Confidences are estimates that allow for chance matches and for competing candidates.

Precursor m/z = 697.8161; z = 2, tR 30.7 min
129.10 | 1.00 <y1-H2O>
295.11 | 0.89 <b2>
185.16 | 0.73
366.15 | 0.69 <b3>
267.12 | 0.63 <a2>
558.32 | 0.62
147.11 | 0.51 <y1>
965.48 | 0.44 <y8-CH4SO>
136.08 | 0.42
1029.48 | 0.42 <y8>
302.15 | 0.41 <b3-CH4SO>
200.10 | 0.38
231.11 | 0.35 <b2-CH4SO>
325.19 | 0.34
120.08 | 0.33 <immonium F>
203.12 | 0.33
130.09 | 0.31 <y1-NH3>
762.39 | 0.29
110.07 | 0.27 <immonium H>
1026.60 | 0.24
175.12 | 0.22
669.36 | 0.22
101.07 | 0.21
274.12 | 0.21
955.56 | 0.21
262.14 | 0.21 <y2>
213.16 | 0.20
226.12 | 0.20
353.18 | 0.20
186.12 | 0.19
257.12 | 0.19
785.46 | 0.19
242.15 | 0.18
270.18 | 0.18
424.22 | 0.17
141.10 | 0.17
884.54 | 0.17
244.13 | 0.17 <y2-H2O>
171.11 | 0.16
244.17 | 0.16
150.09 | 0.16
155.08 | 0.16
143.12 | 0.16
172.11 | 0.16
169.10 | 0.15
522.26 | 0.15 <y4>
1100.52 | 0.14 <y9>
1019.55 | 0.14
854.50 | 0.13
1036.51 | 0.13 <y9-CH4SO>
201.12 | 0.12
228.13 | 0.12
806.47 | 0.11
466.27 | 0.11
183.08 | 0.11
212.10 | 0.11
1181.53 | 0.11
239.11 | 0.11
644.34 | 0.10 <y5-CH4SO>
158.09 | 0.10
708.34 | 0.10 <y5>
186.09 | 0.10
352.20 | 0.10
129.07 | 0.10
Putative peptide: M(+15.99)FAPSHWM(+15.99)LDK
Estimated probability: 0.99
Not ruled out: none found
Modified residues: oxidation on M1 and oxidation on M8
Elemental formula: C63H91N15O17S2
Intensity explained: 44%
Backbone bonds with an ion: 6 of 10
From protein: 40S ribosomal protein S4 (PCOR1329_LOCUS21485, A0ABN9RRE6)
Location: 12-22
Observed mass: 1393.618 Da
Residues the ladder does not order: M1-F2, P4-H6, M8-L9

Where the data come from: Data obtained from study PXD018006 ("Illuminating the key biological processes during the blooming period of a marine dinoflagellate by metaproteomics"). The sample was sourced from Prorocentrum donghaiense. The sample: material: cells (field phytoplankton); setting: coastal sea, dinoflagellate bloom area; extract: tryptic peptides, high-pH reversed-phase fraction. Cleaved with trypsin. Fragment spectra were generated by HCD and measured on Q Exactive HF.